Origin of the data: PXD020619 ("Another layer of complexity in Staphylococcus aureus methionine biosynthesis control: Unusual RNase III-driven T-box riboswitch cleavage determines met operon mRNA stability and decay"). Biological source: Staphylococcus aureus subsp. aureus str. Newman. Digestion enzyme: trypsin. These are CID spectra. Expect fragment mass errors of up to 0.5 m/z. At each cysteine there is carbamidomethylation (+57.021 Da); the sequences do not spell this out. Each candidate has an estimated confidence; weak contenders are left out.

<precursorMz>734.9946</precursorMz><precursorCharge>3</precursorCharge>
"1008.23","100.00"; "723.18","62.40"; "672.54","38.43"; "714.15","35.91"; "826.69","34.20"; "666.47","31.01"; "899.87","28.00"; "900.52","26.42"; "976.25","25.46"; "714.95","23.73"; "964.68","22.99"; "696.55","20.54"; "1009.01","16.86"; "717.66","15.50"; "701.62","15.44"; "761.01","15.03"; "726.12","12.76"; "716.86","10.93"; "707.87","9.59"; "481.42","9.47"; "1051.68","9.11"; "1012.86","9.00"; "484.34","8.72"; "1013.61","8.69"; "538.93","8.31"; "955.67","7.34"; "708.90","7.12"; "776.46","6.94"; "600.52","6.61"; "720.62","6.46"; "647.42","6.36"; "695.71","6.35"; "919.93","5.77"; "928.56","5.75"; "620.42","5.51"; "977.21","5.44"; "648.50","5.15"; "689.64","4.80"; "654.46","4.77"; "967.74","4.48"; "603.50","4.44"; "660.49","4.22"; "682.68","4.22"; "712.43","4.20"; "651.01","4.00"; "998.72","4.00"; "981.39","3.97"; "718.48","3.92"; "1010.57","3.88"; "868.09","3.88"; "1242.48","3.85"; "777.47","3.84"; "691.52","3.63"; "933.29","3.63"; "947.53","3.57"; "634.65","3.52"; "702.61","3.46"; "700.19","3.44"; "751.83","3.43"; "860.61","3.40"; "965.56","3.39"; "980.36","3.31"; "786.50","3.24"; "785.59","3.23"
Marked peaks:
1008.23  y16++
672.54  y16+++
714.15  b12++
826.69  y13++
899.87  y14++ or b15-H2O++
964.68  y15++
696.55  y11++
701.62  y17+++
761.01  y12++
481.42  y8++
1051.68  y17++
484.34  y4
538.93  y9++
776.46  y6
647.42  y5
603.50  y10++
1242.48  b10
777.47  y6 iso1
980.36  b8-H2O
Sequence: TSSEM[+15.9949]MEWEDGKEYPVIR, 0.80 or TSSEMM[+15.9949]EWEDGKEYPVIR, 0.15
The peaks do not settle the modification site.
Precursor neutral mass: 2201.962 Da